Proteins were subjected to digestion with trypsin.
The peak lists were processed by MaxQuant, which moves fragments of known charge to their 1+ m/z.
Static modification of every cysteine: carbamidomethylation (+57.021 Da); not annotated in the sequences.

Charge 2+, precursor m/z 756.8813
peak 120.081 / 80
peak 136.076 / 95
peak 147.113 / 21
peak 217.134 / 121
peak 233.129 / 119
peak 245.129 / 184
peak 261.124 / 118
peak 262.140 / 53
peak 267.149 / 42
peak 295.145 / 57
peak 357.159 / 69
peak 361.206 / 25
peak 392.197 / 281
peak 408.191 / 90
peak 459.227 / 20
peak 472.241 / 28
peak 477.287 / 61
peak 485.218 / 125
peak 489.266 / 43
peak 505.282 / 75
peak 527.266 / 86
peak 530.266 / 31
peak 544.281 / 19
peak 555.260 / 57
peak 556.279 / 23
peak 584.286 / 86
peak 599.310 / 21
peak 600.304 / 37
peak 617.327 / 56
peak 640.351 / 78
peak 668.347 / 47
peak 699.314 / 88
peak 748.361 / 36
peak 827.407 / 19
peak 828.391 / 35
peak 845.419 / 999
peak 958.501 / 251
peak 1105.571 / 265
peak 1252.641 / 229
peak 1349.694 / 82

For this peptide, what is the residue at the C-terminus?
K (lysine).

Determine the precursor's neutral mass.
It is 1511.748 Da, since (m/z − 1.00728) × 2 gives that value.

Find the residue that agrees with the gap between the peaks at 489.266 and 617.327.
The residue mass of glutamine (Q) is 128.059, which matches the gap of 128.061.

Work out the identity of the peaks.
Imm-F (120.081), Imm-Y (136.076), y1 (147.113), internal PF-28 (217.134), a2 (233.129), internal PF (245.129), b2 (261.124), y2 (262.140), internal FF-28 (267.149), internal FF (295.145), internal PMQ (357.159), y3 (361.206), internal PFF (392.197), b3 (408.191), y4-17 (472.241), internal PMQQ (485.218), y4 (489.266), internal PFFL (505.282), a4 (527.266), y9-18^2 (544.281), b4 (555.260), internal PMQQV (584.286), y5-18 (599.310), y5-17 (600.304), y5 (617.327), a5 (640.351), b5 (668.347), internal PMQQVD (699.314), y6 (748.361), y7-18 (827.407), y7-17 (828.391), y7 (845.419), y8 (958.501), y9 (1105.571), y10 (1252.641), y11 (1349.694)

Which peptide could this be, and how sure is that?
YPFFLPMQQVDK
Probability correct: 99%

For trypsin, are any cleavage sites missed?
No site was missed.

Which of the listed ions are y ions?
y1, y2, y3, y4, y5, y6, y7, y8, y9, y10 and y11.

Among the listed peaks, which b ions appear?
b2, b3, b4 and b5.